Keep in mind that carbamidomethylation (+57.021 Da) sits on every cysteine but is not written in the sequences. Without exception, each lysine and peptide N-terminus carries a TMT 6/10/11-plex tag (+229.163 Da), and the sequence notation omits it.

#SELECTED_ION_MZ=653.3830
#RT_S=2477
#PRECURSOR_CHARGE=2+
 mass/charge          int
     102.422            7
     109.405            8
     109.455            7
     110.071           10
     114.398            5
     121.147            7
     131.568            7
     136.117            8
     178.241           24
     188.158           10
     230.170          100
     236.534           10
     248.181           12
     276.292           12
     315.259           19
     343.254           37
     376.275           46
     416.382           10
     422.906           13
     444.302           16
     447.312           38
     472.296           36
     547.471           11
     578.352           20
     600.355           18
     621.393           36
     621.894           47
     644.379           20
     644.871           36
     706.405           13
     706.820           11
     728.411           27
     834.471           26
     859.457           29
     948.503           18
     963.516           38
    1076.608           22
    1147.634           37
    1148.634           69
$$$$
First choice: LEQQMAK
Assignment confidence: almost certain
Chemical formula: C51[13C]8H102N12[15N]2O16S | Calculated mass: 1304.7528 Da | Precursor mass error: -1.0 ppm | Bond coverage: 6 of 6 | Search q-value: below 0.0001 | Precursor neutral mass: 1304.751 Da
Marked peaks:
whole tag: 230.170
a1: 315.259
b1: 343.254
y1: 376.275
a2: 444.302
y2: 447.312
b2: 472.296
y3: 578.352
b3: 600.355
p-H2O++: 644.379
p-NH3++: 644.871
y4: 706.405
b4: 728.411
y5: 834.471
b5: 859.457
y6: 963.516

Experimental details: Origin (species): Felis catus. Conditions of this sample: material: kidney cortex. The digesting enzyme was trypsin. The instrument used was Orbitrap Fusion Lumos.